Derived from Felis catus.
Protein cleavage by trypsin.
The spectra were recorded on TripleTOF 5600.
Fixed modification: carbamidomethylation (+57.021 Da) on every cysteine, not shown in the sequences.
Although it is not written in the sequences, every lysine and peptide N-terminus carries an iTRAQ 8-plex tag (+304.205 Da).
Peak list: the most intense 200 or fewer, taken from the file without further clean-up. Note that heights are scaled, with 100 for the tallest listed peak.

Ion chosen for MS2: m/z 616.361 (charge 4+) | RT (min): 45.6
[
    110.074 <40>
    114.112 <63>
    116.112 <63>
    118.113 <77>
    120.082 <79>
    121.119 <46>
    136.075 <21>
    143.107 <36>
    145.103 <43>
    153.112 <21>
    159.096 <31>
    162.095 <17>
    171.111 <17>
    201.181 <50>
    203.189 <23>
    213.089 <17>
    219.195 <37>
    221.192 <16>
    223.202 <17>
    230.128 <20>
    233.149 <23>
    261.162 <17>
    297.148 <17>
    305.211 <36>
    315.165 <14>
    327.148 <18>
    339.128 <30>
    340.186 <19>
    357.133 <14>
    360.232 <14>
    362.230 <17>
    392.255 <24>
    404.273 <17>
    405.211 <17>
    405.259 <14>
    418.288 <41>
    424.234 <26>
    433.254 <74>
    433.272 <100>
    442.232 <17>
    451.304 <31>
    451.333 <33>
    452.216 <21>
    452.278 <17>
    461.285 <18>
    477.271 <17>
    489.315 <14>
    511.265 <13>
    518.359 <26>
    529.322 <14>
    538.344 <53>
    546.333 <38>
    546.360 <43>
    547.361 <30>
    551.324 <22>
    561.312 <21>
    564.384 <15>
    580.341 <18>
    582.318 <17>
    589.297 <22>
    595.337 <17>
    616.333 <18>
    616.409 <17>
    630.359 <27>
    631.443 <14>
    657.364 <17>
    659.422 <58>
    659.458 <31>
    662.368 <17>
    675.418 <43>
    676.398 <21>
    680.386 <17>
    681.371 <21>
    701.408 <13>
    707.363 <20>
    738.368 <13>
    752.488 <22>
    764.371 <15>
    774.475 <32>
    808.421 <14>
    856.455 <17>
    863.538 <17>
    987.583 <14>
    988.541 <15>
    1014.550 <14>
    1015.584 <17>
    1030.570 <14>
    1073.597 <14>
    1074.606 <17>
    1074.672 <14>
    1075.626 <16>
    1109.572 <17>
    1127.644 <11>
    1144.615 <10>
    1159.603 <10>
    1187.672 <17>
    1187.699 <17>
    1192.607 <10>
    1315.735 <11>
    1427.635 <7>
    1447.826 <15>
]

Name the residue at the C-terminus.
K, lysine.

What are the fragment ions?
mz,ion
110.074,imm H
114.112,tag reporter
116.112,tag reporter
118.113,tag reporter
121.119,tag reporter
261.162,y2-NH3++
305.211,cleaved tag
315.165,int ISN
405.211,int GSLF
433.272,b1+
518.359,a2+
529.322,b2-NH3+
538.344,y2+
546.360,b2+
547.361,b2+ 13C
631.443,a3+
675.418,y3+
774.475,y4+
987.583,y6+
1015.584,b7+
1074.606,y7+
1187.699,y8+
1447.826,y10+

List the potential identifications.
QLLPDGSLFISNVVHSK
Chance of being right: 0.99

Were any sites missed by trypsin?
Count: 0.

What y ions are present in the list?
y2, y3, y4, y6, y7, y8 and y10.

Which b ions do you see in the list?
b1, b2 and b7.